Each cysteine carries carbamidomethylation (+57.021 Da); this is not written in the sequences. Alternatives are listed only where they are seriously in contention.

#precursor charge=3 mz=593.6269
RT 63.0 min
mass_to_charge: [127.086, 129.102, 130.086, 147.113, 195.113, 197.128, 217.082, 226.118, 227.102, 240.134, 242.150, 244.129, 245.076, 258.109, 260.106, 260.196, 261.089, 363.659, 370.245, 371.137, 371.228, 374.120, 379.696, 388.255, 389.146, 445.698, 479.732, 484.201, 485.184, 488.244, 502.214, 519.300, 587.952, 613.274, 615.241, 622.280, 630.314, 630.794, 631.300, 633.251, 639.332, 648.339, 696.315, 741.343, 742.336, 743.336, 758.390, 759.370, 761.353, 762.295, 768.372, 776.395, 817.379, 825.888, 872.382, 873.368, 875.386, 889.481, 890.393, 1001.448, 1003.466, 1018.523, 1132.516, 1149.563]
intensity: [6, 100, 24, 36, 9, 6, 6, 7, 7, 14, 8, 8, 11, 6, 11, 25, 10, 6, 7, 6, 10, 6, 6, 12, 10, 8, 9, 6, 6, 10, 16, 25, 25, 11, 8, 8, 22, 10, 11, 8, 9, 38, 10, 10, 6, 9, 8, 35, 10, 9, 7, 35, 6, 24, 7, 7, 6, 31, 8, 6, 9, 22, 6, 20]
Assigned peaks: y1-H2O (129.102) | y5 (648.339) | y1 (147.113) | y6 (776.395) | y6-NH3 (759.370) | y7 (889.481) | precursor-NH3+++ (587.952) | y2 (260.196) | y4 (519.300) | y13++ (825.888) | y1-NH3 (130.086) | b5 (630.314) | y8 (1018.523) | y9 (1149.563) | b4 (502.214) | y3 (388.255) | int(MQ) (260.106) | int(DE) (245.076) | b10++ 13C (631.300) | int(QEM) (389.146) | b11++ (696.315) | int(ME) (261.089) | b10++ (630.794) | b6 (761.353) | y3-NH3 (371.228) | y10++ (639.332) | b6-H2O (743.336) | b7 (890.393) | int(LQ) (242.150) | b10-NH3++ (622.280) | b7++ (445.698) | y6-H2O (758.390) | b2 (244.129) | y3-H2O (370.245) | b7-H2O (872.382) | b2-H2O (226.118) | y12++ (768.372) | b2-NH3 (227.102) | b7-NH3 (873.368) | y6-H2O++ (379.696) | int(QE) (258.109) | b4-H2O (484.201) | int(QEM-H2O) (371.137) | y13-NH3++ (817.379) | b4-NH3 (485.184) | int(DEE) (374.120) | int(DE-CO) (217.082)
Candidate: KDEEKMELQEMQLK, probability 50%; KDEEKMEIQEMQLK, probability 50%

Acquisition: Species of origin: Homo sapiens. Recorded for this sample: material: saphenous vein tissue; clinical group: normal saphenous vein; extract: 4 M guanidine hydrochloride extract. Precursor fragmentation: HCD.